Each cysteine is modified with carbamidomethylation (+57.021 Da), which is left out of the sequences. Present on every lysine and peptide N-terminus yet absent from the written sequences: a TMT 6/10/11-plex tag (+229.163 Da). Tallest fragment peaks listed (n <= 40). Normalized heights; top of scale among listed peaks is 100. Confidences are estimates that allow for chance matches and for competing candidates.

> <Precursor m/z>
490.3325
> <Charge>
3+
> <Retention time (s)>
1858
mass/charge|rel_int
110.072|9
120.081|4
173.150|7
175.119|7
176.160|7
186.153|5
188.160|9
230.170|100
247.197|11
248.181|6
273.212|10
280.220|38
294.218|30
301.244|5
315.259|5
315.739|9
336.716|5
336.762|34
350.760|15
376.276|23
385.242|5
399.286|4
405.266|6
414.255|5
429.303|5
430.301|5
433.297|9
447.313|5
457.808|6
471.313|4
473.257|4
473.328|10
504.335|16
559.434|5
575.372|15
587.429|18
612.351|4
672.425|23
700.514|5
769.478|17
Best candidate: KLPPAGAK
Confidence: 99%
PTMs: only the fixed ones
Chemical formula: C60[13C]12H124N13[15N]3O15
Precursor error: +0.7 ppm
Share of listed intensity explained: 57%
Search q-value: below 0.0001
From protein: Microtubule-associated protein (Mapt, B1AQW2)
Position in protein: 124-131
Stretches of unproven order: none
Matched peaks:
230.170,cleaved tag
294.218,b1++
336.716,y5++
350.760,b2++
376.276,y1+
385.242,y6++
399.286,b3++
429.303,y2-H2O+
447.313,y2+
504.335,y3+
559.434,a1+
575.372,y4+
587.429,b1+
672.425,y5+
700.514,b2+
769.478,y6+

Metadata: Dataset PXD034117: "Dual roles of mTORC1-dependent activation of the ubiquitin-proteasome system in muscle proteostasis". Organism(s): Mus musculus. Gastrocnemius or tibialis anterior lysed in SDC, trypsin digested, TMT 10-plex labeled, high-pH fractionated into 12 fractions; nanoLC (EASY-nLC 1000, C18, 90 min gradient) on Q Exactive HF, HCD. Experimental condition: material: skeletal muscle. Proteins were cut into peptides with trypsin. Instrument for these spectra: Q Exactive HF.